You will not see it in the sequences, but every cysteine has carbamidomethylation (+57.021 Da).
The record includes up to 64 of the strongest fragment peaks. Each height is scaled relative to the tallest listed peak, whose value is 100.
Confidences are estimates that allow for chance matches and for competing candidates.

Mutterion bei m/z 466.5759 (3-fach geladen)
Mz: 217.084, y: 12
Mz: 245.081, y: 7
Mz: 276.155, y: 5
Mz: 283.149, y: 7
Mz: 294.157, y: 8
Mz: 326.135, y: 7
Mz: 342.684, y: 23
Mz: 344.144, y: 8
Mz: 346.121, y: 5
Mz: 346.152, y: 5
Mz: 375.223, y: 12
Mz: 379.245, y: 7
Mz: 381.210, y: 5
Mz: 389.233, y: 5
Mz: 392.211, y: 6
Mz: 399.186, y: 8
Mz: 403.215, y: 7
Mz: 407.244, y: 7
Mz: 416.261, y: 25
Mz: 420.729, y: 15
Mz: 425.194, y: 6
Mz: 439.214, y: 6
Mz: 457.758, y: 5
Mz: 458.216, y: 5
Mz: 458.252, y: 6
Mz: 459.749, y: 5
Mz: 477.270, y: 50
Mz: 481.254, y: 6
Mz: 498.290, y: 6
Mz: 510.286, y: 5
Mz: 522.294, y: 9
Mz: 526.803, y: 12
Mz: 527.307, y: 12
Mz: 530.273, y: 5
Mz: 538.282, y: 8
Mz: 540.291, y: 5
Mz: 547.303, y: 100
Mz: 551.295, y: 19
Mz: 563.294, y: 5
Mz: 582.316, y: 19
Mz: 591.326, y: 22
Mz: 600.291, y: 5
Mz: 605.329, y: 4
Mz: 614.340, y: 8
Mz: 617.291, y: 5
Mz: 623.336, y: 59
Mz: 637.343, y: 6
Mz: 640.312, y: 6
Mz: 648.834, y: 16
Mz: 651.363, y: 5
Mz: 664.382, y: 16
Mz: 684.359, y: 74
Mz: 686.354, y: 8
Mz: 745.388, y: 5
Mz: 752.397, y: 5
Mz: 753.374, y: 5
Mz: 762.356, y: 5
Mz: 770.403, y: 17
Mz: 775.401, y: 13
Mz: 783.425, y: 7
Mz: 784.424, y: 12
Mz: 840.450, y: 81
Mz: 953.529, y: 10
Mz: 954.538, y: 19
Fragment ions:
217.084,b2
294.157,GVH internal
326.135,DEV-18 internal
342.684,y6(2+)
344.144,DEV internal
346.121,b3
392.211,y7(2+)
416.261,y4
420.729,y8(2+)
425.194,GVHM internal
439.214,HMIG internal
477.270,y9(2+)
481.254,VHMI internal
526.803,y10(2+)
527.307,y10(2+) M+1
530.273,y5-17
547.303,y5
582.316,y11-18(2+)
591.326,y11(2+)
648.834,y12(2+)
684.359,y6
783.425,y7
840.450,y8
953.529,y9
Candidate: TDEVLGVHMIGAR (confidence 0.99)
Chemical formula: C59H100N18O19S
Share of listed intensity explained: 60%
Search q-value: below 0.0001
Order not shown by the fragments: I10-R13

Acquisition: Material from Flavobacterium sp. F52 was analysed. The sample: material: whole cells; medium: minimal A medium with glucose. The peptides come from proteins digested with trypsin. The instrument in this experiment was Orbitrap Fusion.